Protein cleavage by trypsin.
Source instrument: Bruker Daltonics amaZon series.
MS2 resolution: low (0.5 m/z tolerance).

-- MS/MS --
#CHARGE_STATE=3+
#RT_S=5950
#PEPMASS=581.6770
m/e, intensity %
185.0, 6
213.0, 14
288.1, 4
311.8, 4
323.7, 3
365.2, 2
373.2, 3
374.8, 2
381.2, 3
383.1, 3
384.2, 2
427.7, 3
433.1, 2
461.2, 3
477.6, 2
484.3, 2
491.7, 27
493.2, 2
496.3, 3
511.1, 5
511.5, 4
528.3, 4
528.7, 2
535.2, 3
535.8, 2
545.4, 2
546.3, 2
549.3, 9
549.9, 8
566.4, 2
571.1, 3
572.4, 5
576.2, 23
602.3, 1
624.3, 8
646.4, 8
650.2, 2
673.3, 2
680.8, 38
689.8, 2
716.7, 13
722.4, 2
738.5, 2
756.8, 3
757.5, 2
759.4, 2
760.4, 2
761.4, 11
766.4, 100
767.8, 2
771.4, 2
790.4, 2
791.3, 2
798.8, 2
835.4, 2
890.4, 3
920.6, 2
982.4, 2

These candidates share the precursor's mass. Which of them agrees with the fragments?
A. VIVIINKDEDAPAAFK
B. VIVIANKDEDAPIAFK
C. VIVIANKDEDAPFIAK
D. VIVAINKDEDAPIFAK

D. Matched b and y fragment ions: 8 for A, 20 for B, 18 for C and 22 for D.

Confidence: 0.99
Marked peaks: {"213.0": "b2", "288.1": "y5++", "323.7": "y6++", "381.2": "y7++", "383.1": "b4", "461.2": "y4-NH3", "491.7": "b9++", "496.3": "b5", "549.3": "b10++", "646.4": "y6", "680.8": "y12++", "716.7": "y13++", "738.5": "b7", "756.8": "y14-H2O++", "761.4": "y7", "766.4": "y14++", "798.8": "b15++", "890.4": "y8", "982.4": "b9"}